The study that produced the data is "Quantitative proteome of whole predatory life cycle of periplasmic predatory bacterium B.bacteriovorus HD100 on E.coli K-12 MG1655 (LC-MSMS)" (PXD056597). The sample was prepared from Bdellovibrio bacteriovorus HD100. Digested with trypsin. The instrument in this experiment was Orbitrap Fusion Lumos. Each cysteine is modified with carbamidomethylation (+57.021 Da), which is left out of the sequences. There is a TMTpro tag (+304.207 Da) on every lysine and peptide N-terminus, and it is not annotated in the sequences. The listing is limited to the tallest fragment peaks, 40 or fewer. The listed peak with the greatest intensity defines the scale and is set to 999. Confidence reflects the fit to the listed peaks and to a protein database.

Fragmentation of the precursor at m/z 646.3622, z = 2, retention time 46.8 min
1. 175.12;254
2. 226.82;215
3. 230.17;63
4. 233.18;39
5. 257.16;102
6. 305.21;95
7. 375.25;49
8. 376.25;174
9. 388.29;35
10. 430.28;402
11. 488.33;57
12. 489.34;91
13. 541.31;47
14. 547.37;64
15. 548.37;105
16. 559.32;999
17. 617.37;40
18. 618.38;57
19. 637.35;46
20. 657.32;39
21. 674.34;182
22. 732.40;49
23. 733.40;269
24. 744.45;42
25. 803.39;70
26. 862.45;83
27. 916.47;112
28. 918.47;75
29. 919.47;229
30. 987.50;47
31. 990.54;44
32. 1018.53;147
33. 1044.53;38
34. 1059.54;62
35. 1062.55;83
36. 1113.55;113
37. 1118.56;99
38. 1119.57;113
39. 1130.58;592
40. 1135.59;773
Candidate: AIEDEGVVR (99%)
Modified residues: only the fixed ones
Chemical formula: C49[13C]7H95N13[15N]2O19
Precursor error: -0.4 ppm
Share of listed intensity explained: 56%
Bonds covered: 8 of 8
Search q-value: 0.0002
Protein's organism: Bdellovibrio bacteriovorus
Precursor neutral mass: 1290.710 Da
Peak labels: 175.12: y1, 430.28: y4, 559.32: y5, 674.34: y6, 803.39: y7, 916.47: y8, 376.25: b1, 489.34: b2, 618.38: b3, 733.40: b4, 862.45: b5, 919.47: b6, 1018.53: b7, 257.16: y2-NH3, 541.31: y5-H2O, 657.32: y6-NH3, 990.54: a7, 637.35: precursor-H2O++, 305.21: cleaved tag